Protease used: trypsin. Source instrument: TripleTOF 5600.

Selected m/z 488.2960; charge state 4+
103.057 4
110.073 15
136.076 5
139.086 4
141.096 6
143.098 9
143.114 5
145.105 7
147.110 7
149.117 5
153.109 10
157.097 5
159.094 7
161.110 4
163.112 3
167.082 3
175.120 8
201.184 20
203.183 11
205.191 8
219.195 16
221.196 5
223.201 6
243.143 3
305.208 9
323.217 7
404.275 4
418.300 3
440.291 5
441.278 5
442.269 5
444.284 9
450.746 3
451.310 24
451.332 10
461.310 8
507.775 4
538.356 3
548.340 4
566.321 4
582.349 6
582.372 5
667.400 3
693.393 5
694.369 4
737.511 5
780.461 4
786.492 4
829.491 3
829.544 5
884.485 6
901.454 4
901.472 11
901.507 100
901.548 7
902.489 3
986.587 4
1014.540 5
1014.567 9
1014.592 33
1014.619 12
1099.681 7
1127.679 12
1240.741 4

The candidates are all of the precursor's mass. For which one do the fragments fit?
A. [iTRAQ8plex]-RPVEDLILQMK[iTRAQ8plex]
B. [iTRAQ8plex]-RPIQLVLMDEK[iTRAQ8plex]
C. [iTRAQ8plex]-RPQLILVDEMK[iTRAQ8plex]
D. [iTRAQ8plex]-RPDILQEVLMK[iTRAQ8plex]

A
For the b and y ions, the match counts are 8 for A, 2 for B, 3 for C and 4 for D.

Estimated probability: 0.99
Peak assignments:
mz,ion
451.310,y1
461.310,b1
582.349,y2
693.393,y3-NH3
786.492,b4
884.485,b5-NH3
901.507,b5
986.587,a6
1014.592,b6
1099.681,a7
1127.679,b7
1240.741,b8